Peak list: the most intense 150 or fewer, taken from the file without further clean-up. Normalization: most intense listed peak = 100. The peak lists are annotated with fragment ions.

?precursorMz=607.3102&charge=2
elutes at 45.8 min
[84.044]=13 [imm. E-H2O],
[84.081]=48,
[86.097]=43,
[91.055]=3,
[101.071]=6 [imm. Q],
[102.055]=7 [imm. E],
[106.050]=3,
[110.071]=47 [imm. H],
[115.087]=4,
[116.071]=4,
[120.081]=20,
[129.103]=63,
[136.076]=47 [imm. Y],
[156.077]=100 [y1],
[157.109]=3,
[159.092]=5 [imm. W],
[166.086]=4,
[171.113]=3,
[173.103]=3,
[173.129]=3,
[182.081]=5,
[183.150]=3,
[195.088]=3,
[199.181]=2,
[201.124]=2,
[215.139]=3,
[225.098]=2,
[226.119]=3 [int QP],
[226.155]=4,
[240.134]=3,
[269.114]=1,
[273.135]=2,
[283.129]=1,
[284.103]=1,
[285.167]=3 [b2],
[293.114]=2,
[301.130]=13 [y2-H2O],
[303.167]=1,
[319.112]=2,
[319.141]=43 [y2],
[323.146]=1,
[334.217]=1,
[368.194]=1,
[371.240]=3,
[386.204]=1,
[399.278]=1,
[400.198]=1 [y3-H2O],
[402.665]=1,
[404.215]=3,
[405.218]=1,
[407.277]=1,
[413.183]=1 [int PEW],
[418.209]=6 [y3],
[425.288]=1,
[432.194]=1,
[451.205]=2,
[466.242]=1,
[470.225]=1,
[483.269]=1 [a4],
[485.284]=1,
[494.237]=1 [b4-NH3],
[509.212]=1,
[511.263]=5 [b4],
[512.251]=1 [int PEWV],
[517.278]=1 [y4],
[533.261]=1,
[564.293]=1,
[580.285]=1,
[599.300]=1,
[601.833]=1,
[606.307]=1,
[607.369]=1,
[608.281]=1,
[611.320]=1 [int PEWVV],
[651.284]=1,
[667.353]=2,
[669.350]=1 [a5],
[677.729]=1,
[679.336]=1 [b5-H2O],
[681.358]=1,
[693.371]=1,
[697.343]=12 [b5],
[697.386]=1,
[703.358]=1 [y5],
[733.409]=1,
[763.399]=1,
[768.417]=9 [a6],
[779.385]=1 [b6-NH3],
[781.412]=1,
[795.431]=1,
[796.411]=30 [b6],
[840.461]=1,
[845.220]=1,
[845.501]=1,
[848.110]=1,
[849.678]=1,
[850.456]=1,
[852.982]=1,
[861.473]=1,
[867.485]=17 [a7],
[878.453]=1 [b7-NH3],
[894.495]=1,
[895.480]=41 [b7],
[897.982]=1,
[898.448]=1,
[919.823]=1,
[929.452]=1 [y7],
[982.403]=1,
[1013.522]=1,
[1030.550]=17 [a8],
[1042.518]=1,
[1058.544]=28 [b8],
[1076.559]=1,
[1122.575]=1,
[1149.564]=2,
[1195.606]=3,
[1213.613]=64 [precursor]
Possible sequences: {"RQPEWVVYH": "almost certain"}
Calculated monoisotopic mass: 1212.6040 Da
Precursor mass error: +1.5 ppm
Bond coverage: 6 of 8
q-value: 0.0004
From protein: ATP-dependent RNA helicase DHX8 (DHX8, Q14562)
Residues: 1144-1152
Species: Homo sapiens
Measured neutral mass: 1212.606 Da
Order not fixed by the main ion series: R1-Q2, P3-E4

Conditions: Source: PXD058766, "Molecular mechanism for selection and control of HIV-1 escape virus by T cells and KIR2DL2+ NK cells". Organisms in this study: Homo sapiens and Human immunodeficiency virus 1. Experimental condition: strain: CD4.221-C*12:02; material: B lymphoblastoid cells; treatment: HIV-1 NL4-3 PolV472A infection; genotype: virus Pol V472A mutant; time: 3 days post infection; extract: HLA class I peptides (W6/32 immunoprecipitation); fraction: even fraction pool. The peptides went into the measurement without being digested by a protease. Instrument for these spectra: Q Exactive HF.